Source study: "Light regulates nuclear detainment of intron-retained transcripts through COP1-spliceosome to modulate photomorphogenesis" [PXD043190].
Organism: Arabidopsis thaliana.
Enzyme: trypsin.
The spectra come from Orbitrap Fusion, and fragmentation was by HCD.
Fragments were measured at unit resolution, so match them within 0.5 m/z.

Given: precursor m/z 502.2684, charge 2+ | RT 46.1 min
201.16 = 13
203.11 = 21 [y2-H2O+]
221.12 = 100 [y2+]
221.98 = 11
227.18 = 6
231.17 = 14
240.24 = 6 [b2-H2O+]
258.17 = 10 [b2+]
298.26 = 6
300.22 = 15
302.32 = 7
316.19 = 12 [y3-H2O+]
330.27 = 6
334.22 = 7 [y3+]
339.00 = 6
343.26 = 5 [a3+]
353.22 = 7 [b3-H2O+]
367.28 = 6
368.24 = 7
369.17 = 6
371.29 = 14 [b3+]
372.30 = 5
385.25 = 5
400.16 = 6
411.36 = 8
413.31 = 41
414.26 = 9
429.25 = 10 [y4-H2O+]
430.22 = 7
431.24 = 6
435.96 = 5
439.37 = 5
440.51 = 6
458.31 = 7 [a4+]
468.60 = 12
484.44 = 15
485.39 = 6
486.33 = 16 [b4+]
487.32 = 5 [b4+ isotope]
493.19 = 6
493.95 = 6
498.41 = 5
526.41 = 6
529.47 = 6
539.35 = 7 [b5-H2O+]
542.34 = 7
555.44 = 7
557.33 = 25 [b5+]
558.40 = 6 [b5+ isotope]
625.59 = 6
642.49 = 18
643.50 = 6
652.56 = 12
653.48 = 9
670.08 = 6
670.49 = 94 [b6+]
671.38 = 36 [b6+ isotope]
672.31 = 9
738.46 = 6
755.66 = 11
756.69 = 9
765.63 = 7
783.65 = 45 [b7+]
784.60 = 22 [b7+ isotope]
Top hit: KELDALLSD
Posterior probability: 99%
Theoretical neutral mass: 1002.5233 Da | Error: -1.1 ppm | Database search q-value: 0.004 | Measured neutral mass: 1002.522 Da | Stretches of unproven order: K1-E2, S8-D9